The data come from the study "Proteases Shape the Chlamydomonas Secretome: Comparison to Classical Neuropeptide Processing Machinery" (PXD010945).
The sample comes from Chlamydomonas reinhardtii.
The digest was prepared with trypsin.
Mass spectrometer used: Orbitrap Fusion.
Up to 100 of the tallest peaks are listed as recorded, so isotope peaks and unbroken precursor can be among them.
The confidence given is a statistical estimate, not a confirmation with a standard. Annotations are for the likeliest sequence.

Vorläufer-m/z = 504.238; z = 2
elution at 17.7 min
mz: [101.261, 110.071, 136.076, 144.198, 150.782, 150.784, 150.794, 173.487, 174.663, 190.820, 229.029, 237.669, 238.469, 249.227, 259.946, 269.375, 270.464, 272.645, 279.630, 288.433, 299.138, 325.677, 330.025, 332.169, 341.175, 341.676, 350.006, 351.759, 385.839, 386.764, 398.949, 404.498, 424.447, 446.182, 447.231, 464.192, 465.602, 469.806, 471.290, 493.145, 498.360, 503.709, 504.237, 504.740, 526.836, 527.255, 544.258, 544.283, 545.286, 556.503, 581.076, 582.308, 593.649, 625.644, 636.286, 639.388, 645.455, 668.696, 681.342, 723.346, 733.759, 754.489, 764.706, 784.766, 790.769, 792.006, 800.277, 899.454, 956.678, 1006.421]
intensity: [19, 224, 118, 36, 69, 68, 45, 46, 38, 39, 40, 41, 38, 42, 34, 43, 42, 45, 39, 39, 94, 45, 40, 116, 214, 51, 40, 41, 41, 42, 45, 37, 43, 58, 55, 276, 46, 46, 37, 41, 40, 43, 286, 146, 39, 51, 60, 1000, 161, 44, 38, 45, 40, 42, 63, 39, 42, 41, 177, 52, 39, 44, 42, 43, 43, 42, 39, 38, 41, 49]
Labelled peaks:
* 447.231 = y4
* 544.283 = y5
* 272.645 = y5^2+
* 681.342 = y6
* 341.175 = y6^2+
* 464.192 = b3
* 527.255 = y5-17
* 332.169 = y6-18^2+
* 446.182 = b3-18
* 299.138 = a2
* 504.237 = parent^2+
* 110.071 = immonium H
* 136.076 = immonium Y
* 341.676 = y6^2+ iso1
* 504.740 = parent^2+ iso1
* 545.286 = y5 iso1
Possible peptides: {"YYHPSNAR": "85%"}
PTMs: none
Intensity explained: 57%
Bond coverage: 3 of 7
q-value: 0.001
Protein match: Peptidase M16C associated domain-containing protein (CHLRE_01g020918v5, A0A2K3E651)
Residues: 301-308
Protein's organism: Chlamydomonas reinhardtii
Observed mass: 1006.461 Da
Order not shown by the fragments: S5-R8